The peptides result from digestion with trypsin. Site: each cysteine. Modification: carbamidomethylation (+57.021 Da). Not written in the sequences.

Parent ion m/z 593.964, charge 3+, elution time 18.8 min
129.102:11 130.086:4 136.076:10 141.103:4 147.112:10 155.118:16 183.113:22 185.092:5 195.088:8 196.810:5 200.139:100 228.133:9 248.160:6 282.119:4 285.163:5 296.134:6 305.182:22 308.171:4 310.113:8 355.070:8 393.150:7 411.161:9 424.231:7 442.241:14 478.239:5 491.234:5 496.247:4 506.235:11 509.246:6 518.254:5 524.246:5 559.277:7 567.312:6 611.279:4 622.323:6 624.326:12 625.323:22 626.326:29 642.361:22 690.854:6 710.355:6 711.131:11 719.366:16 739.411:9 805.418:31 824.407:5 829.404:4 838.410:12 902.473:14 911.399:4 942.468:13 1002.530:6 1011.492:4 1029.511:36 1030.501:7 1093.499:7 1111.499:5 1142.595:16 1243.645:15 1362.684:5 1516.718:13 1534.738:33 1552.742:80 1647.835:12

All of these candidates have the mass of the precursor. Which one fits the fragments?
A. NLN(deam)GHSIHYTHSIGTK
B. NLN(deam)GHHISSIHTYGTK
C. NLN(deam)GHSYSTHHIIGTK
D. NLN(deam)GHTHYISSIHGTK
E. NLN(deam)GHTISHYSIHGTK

Choice E, NLN(deam)GHTISHYSIHGTK.

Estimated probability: 0.98
Annotation:
* 200.139 = a_2
* 1552.742 = y_14
* 1029.511 = y_9
* 1534.738 = y_14-H2O
* 805.418 = y_7
* 625.323 = y_6-NH3
* 642.361 = y_6
* 305.182 = y_3
* 1142.595 = y_10
* 719.366 = y_13^2
* 1243.645 = y_11
* 442.241 = y_4
* 942.468 = y_8
* 838.410 = b_8
* 1647.835 = y_15-H2O
* 129.102 = y_1-H2O
* 136.076 = immonium Y
* 147.112 = y_1
* 228.133 = b_2
* 411.161 = int(N(deam)GHT)
* 195.088 = int(GH)
* 310.113 = int(N(deam)GH)
* 424.231 = y_4-H2O
* 622.323 = y_11^2
* 710.355 = y_13-H2O^2
* 296.134 = int(GHT)
* 690.854 = y_12^2
* 248.160 = y_2
* 1362.684 = y_12-H2O
* 518.254 = y_14^3
* 824.407 = y_15-H2O^2
* 1011.492 = y_9-H2O
* 130.086 = y_1-NH3
* 308.171 = int(IHG)